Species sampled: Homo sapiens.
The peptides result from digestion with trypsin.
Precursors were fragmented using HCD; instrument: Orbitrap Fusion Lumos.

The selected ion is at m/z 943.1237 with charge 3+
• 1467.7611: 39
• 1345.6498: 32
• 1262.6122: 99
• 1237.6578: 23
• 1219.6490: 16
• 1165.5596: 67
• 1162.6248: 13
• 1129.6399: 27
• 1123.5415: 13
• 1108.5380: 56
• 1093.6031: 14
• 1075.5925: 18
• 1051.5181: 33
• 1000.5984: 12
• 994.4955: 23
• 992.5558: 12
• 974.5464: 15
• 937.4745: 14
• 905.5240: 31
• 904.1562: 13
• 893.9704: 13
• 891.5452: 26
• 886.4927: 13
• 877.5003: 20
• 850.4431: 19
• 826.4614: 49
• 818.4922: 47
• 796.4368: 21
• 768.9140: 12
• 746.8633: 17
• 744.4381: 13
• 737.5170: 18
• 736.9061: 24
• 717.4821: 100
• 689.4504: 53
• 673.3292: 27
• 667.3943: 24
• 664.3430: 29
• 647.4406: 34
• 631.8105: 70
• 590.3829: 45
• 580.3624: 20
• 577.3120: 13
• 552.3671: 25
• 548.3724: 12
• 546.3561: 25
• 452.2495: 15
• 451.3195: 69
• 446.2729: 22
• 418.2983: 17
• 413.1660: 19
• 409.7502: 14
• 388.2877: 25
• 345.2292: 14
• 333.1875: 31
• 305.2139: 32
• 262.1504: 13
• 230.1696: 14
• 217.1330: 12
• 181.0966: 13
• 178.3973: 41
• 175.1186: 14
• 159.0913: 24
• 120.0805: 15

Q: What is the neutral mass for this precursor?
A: Neutral mass: 2826.349 Da; formula: (m/z − 1.00728) × 3.

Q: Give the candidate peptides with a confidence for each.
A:
- [TMTpro]-ATLVESSTSGFT[Phospho]PGGGGSSVSMIASR, probability 98%

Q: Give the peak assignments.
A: 175.1186 is y1; 262.1504 is y2; 333.1875 is y3; 446.2729 is y4; 577.3120 is y5; 664.3430 is y6; 850.4431 is y8; 937.4745 is y9; 994.4955 is y10; 1051.5181 is y11; 1108.5380 is y12; 1165.5596 is y13; 1262.6122 is y14; 631.8105 is y14++; 590.3829 is b3; 689.4504 is b4; 818.4922 is b5; 905.5240 is b6; 992.5558 is b7; 1093.6031 is b8; 1237.6578 is b10; 1345.6498 is y15-H3PO4; 673.3292 is y15-H3PO4++; 746.8633 is y16-H3PO4++; 974.5464 is b7-H2O; 1075.5925 is b8-H2O; 1162.6248 is b9-H2O; 1219.6490 is b10-H2O; 1467.7611 is b12-H3PO4; 120.0805 is imm F; 305.2139 is cleaved tag